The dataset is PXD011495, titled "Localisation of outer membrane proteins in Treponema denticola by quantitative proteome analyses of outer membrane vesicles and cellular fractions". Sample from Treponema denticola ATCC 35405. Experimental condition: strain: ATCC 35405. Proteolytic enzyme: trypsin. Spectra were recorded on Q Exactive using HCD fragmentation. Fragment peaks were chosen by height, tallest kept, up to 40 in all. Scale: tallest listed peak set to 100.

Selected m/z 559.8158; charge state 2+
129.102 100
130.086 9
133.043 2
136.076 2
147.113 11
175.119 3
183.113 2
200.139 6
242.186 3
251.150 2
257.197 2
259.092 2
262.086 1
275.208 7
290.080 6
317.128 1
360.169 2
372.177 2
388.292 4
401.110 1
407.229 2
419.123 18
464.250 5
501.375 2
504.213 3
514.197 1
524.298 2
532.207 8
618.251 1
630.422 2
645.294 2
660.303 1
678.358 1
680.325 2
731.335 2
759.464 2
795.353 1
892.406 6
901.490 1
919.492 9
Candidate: AKC(+57.02)EEILKK (confidence 0.99)
Calculated mass: 1117.6165 Da | Protein match: Fructose-bisphosphate aldolase class 1 (fda, Q73QV3) | Location: 187-195 | Taxon: Treponema denticola
Labelled peaks: y1 = 147.113; y2 = 275.208; y3 = 388.292; y4 = 501.375; y5 = 630.422; y6 = 759.464; y7 = 919.492; y8 2+ = 524.298; b2 = 200.139; b3 = 360.169; b5 = 618.251; b6 = 731.335; y1-H2O = 129.102; y1-NH3 = 130.086; y2-H2O = 257.197; b2-NH3 = 183.113; int EEI = 372.177; int C(+57.02)EE-H2O = 401.110; int C(+57.02)EE = 419.123; int C(+57.02)EEI = 532.207; immonium C(cam) = 133.043